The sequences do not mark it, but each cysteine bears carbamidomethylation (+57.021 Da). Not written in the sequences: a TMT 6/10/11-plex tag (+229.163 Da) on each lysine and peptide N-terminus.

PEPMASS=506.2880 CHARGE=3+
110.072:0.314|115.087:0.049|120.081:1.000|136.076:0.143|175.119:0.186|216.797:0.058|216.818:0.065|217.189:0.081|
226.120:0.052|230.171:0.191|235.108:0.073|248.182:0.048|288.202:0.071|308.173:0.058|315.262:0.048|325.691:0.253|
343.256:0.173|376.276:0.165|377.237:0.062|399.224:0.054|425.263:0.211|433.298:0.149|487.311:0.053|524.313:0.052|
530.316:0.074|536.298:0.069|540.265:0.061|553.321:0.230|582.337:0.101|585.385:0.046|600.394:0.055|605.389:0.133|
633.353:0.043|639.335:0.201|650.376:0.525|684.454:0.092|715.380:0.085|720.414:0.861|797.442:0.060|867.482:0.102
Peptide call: LYVDFPQHLR (99%)
Mods: only the fixed ones; Molecular formula: C69[13C]4H110N17[15N]O17; Monoisotopic mass: 1515.8401 Da; Precursor error: +1.4 ppm; Matched intensity: 74%; Measured neutral mass: 1515.842 Da; Order not fixed by the main ion series: Y2-V3
Peak labels: 110.07 (imm(H)); 120.08 (imm(F)); 136.08 (imm(Y)); 175.12 (y1); 226.12 (internal PQ); 230.17 (cleaved tag); 288.20 (y2); 315.26 (a1); 325.69 (y5^2); 343.26 (b1); 399.22 (y6^2); 425.26 (y3); 536.30 (y4-NH3); 553.32 (y4); 605.39 (b3); 633.35 (y5-NH3); 650.38 (y5); 720.41 (b4); 797.44 (y6); 867.48 (b5)

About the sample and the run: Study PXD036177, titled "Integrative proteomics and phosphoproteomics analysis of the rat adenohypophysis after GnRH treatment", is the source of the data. Sample species: Rattus norvegicus. Proteins were digested with trypsin. Fragmentation by HCD; spectra measured on Q Exactive HF.